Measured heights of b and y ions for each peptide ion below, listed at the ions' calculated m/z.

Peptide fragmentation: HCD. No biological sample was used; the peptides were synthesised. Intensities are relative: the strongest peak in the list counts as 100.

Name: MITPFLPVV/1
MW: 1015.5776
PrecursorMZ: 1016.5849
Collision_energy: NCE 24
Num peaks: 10
245.132 5 b2
314.207 22 y3
346.180 5 b3
427.292 9 y4
590.301 20 b5
671.413 44 y6
703.385 100 b6
772.460 16 y7
800.438 4 b7
899.506 11 b8

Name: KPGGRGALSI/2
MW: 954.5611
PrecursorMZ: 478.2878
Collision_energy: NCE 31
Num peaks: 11
132.102 4 y1
219.134 7 y2
226.155 2 b2
369.224 2 b8++
412.741 5 b9++
414.240 19 y9++
673.399 1 y7
730.421 20 y8
737.442 3 b8
824.474 1 b9
827.473 100 y9

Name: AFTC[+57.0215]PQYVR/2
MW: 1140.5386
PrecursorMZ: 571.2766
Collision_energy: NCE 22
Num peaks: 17
175.119 7 y1
219.113 28 b2
274.187 4 y2
320.160 17 b3
331.685 3 y5++
411.700 11 y6++
437.251 5 y3
462.224 54 y7++
480.191 11 b4
535.758 11 y8++
565.309 2 y4
662.362 100 y5
705.302 2 b6
822.393 34 y6
868.366 2 b7
923.440 54 y7
967.434 3 b8

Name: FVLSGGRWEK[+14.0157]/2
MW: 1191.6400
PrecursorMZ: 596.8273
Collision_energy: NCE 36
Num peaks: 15
161.128 12 y1
247.144 49 b2
360.228 1 b3
417.217 8 y7++
473.759 45 y8++
476.250 2 y3
523.293 19 y9++
689.373 4 y5
717.404 4 b7
746.394 20 y6
833.426 63 y7
903.484 2 b8
946.510 100 y8
1032.526 6 b9
1045.579 11 y9

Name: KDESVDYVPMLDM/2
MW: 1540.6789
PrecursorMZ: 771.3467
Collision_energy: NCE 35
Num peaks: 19
150.058 48 y1
244.129 15 b2
265.085 68 y2
373.172 13 b3
378.169 27 y3
419.185 2 b7++
460.204 6 b4
468.719 4 b8++
509.210 6 y4
517.245 4 b9++
559.272 22 b5
606.263 81 y5
674.299 34 b6
705.331 6 y6
837.362 47 b7
936.431 100 b8
1033.484 3 b9
1164.524 20 b10
1277.608 3 b11

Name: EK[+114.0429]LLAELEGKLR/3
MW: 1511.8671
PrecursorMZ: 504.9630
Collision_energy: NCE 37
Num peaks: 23
175.119 22 y1
237.163 11 y4++
288.203 15 y2
301.685 3 y5++
335.200 3 b5++
358.227 10 y6++
372.188 7 b2
416.298 7 y3
422.748 5 y7++
458.267 18 y8++
473.319 94 y4
485.272 6 b3
514.809 17 y9++
571.351 9 y10++
598.356 3 b4
602.362 100 y5
669.393 6 b5
715.446 52 y6
798.436 7 b6
844.489 32 y7
915.526 42 y8
1028.610 11 y9
1141.694 3 y10

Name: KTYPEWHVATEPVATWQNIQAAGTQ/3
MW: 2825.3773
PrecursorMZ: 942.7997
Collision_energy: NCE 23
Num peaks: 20
147.076 100 y1
248.124 29 y2
305.146 17 y3
376.183 12 y4
447.220 21 y5
575.278 12 y6
671.825 29 b11++
720.351 12 b12++
769.886 21 b13++
802.405 8 y8
805.388 42 b6
855.928 21 b15++
930.464 12 y9
948.968 12 b16++
1012.997 17 b17++
1070.018 17 b18++
1126.560 29 b19++
1190.590 25 b20++
1226.108 17 b21++
1342.643 12 b11

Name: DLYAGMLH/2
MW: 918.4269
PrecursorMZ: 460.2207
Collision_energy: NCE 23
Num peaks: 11
156.077 12 y1
229.118 42 b2
269.161 5 y2
346.165 27 y6++
392.182 16 b3
400.201 2 y3
402.707 1 y7++
457.223 38 y4
463.219 5 b4
528.260 60 y5
691.323 100 y6

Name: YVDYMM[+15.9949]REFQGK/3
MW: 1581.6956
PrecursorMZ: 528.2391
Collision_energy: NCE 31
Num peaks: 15
147.113 13 y1
204.134 20 y2
263.139 14 b2
332.193 3 y3
378.166 5 b3
456.224 3 y7++
479.261 5 y4
521.744 8 y8++
603.276 26 y9++
608.304 7 y5
660.789 100 y10++
710.323 28 y11++
764.405 2 y6
911.440 2 y7
1042.481 2 y8